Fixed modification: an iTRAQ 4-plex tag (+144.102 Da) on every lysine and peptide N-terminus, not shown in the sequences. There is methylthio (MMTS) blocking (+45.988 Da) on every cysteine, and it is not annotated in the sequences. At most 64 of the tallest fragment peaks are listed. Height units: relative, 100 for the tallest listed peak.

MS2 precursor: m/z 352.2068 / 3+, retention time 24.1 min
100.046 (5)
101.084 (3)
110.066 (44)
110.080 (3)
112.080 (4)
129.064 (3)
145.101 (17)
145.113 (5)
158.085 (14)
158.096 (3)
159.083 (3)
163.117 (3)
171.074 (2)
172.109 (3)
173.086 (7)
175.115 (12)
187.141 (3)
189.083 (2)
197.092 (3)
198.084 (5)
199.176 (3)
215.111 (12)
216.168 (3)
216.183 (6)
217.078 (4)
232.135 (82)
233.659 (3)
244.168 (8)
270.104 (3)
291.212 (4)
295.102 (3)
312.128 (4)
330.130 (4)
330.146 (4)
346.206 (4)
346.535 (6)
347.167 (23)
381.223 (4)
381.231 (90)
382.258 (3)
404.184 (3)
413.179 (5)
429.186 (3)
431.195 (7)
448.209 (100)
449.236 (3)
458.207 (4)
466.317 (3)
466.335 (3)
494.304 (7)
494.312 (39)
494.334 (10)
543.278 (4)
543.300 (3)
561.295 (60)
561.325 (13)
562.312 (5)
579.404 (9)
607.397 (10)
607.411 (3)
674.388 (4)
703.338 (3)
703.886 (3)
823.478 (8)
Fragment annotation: 448.21 (y4); 381.23 (b2); 561.30 (y5); 494.31 (b3); 347.17 (y3); 215.11 (y2-NH3); 579.40 (a4); 823.48 (b6); 431.20 (y4-NH3); 216.18 (a1); 346.54 (p-NH3+++); 674.39 (y6); 330.15 (y3-NH3); 346.21 (p-H2O+++); 466.34 (a3); 607.41 (b4)
Candidate: VHILTDGR (99%)
Theoretical neutral mass: 1053.6053 Da
Matched intensity: 52%
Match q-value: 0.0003
Order not fixed by the main ion series: V1-H2, G7-R8

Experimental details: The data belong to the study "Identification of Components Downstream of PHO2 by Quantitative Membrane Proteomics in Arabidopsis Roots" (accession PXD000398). The sample was sourced from Arabidopsis thaliana. The study searched for proteins downstream of the ubiquitin-conjugating enzyme PHO2 in Arabidopsis roots. It used iTRAQ-labelled quantitative membrane proteomics, comparing wild type and the pho2 mutant under two phosphate growth conditions, with SCX-fractionated replicate sets. Experimental condition: material: root; fraction: SCX fraction 48. Enzymatic digestion was performed using trypsin. Data acquired on TripleTOF 5600.